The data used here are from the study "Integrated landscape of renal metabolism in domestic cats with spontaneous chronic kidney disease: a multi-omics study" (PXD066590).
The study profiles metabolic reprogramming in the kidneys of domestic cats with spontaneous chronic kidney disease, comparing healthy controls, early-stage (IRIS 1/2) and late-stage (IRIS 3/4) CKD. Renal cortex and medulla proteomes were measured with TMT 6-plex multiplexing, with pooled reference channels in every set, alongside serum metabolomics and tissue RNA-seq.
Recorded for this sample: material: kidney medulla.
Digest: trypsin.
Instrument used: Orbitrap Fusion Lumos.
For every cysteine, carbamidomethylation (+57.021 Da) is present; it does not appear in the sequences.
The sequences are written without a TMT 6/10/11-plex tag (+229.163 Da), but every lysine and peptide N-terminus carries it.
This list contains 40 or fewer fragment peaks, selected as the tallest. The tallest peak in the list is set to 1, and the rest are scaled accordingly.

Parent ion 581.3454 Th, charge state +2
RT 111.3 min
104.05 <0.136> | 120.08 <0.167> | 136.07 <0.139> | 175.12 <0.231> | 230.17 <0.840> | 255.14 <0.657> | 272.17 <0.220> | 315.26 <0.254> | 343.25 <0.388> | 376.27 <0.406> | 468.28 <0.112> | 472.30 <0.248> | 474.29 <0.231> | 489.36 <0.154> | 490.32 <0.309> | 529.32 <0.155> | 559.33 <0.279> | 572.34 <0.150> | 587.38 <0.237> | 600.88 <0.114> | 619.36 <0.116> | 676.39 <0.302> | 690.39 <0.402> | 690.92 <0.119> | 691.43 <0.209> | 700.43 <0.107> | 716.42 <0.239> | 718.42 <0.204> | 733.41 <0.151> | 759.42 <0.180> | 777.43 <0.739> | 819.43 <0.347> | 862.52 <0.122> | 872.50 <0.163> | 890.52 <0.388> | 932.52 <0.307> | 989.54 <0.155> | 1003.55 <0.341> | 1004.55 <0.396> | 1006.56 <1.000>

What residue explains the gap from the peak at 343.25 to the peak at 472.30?
The residue matching the gap of 129.05 is glutamate (E), residue mass 129.04.

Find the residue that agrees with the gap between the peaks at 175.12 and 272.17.
That is a gap of 97.05, so it matches proline (P) (residue mass 97.05).

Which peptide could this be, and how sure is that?
LEGFTLPR
P(correct): 99%

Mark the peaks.
175.12 (y1 +R), 272.17 (y2 +P), 690.39 (y6), 819.43 (y7 +E), 343.25 (b1 +L), 472.30 (b2 +E), 529.32 (b3 +G), 676.39 (b4 +F), 777.43 (b5 +T), 890.52 (b6 +L), 255.14 (y2-NH3), 759.42 (b5-H2O), 872.50 (b6-H2O), 315.26 (a1), 862.52 (a6), 572.34 (prec-H2O²⁺), 120.08 (immonium F), 230.17 (cleaved tag)

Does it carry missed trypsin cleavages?
It has none.